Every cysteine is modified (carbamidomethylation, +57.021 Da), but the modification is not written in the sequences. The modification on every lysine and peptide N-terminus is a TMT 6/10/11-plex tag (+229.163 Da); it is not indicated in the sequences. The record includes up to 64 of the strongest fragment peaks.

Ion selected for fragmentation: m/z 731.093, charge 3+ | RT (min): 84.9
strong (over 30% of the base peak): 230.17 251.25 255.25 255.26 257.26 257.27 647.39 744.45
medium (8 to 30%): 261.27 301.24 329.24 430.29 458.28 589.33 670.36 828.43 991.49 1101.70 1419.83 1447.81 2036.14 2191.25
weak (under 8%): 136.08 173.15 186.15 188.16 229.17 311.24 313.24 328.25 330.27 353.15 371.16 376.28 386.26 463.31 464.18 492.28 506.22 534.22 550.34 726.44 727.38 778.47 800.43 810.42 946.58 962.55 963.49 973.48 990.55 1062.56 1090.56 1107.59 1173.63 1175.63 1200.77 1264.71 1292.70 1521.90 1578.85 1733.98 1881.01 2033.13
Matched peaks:
376.28 y1
463.31 y2
550.34 y3
647.39 y4
744.45 y5
1101.70 y6
1200.77 y7
1521.90 y10
1733.98 y12
329.24 b1
458.28 b2
670.36 b4
727.38 b5
828.43 b6
991.49 b7
1090.56 b8
1447.81 b9
726.44 y5-H2O
810.42 b6-H2O
973.48 b7-H2O
301.24 a1
430.29 a2
800.43 a6
963.49 a7
1062.56 a8
1419.83 a9
2191.25 precursor
371.16 int(PDGT)
534.22 int(PDGTY)
136.08 imm. Y
230.17 tag ion
Top hit: VEPDGTYVKPPSSK [0.99]
Modifications: only the fixed ones
Chemical formula: C91[13C]12H166N19[15N]3O29
Explained intensity: 50%
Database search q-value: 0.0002
Neutral mass: 2190.257 Da

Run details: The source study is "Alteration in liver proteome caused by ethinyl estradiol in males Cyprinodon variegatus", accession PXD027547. Derived from Cyprinodon variegatus. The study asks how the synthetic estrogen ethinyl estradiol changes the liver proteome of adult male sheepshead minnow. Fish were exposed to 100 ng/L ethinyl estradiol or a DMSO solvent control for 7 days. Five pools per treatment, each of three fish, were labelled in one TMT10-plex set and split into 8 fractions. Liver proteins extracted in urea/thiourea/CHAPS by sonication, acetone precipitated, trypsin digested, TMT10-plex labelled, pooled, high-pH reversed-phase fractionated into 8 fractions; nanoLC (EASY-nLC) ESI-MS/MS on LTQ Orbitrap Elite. Experimental condition: run type: fraction series; material: liver; sex: male; TMT mix: 5 ethinyl estradiol 100 ng/L pools and 5 solvent control (DMSO) pools; time: 7 days exposure. The digestion used trypsin. The peptides were measured on LTQ Orbitrap Elite.